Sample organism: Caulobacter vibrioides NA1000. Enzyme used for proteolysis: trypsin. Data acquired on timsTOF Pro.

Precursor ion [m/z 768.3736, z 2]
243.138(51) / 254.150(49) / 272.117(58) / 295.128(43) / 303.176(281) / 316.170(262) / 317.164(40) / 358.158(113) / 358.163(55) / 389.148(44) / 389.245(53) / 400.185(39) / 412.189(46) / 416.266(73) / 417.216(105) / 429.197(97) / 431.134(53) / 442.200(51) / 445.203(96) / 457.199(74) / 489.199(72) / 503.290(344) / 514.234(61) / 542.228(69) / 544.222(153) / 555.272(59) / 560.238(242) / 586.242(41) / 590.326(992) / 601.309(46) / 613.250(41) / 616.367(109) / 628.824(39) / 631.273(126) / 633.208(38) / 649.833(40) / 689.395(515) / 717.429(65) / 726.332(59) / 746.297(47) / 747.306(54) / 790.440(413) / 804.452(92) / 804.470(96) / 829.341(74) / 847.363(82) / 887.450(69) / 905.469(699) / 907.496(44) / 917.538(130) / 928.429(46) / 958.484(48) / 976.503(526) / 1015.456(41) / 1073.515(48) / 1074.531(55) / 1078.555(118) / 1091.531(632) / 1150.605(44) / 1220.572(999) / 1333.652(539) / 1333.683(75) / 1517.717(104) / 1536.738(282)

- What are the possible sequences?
  AMIEDADTVSSLGAR (0.99)

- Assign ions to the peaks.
  y12: 1220.572
y6: 590.326
y9: 905.469
y11: 1091.531
y13: 1333.652
y10: 976.503
y7: 689.395
y8: 790.440
y5: 503.290
y3: 303.176
b3: 316.170
b5: 560.238
b6: 631.273
IEDA internal: 429.197
b8: 847.363
b8-H2O: 829.341
y4: 416.266
MIED internal: 489.199
b5-H2O: 542.228
y9-H2O: 887.450
IED internal: 358.163
y10-H2O: 958.484
y11-H2O: 1073.515
b7: 746.297
b10-H2O: 1015.456

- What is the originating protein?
  GCN5-related N-acetyltransferase (CCNA_02154, A0A0H3C8C5), residues 15 to 29.

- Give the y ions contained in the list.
  y3, y4, y5, y6, y7, y8, y9, y10, y11, y12 and y13.